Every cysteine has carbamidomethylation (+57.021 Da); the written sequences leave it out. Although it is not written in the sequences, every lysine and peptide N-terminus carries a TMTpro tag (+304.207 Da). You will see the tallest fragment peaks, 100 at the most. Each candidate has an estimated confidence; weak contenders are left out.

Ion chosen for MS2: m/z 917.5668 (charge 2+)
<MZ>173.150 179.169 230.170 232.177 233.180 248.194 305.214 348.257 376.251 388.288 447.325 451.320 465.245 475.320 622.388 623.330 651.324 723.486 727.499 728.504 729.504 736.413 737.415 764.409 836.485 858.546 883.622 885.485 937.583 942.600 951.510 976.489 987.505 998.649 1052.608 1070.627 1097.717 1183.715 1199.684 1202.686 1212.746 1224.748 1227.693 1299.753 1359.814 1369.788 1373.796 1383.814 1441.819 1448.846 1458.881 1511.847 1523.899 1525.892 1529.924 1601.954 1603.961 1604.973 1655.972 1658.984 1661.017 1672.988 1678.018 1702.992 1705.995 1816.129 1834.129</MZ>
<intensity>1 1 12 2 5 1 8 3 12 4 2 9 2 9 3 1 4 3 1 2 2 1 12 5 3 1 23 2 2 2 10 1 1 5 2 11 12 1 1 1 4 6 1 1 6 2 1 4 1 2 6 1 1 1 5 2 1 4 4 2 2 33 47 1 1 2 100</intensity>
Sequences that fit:
1. AVFDVDKK 0.99
Modified residues: only the fixed ones | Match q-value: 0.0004 | From protein: Succinyl-CoA:3-ketoacid-coenzyme A transferase (OXCT1, A0A9F2KWL1) | Location: 485-492 | Observed mass: 1833.119 Da
Assignments: y1 451.32 | y2 883.62 | y3 998.65 | y4 1097.72 | y5 1212.75 | y6 1359.81 | y7 1458.88 | b1 376.25 | b2 475.32 | b3 622.39 | b4 737.42 | b5 836.49 | b6 951.51 | b7 1383.81 | a1 348.26 | a2 447.33 | p 1834.13 | whole tag 305.21

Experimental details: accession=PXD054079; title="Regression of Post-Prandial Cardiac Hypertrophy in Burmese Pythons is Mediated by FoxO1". Derived from Python bivittatus. Sample details: material: heart ventricle tissue; mixed: pooled feeding timepoints (TMT multiplex). For digestion, trypsin was used. MS used: Q Exactive HF-X. Fragment peaks have been charge-reduced to 1+ wherever their charge could be determined.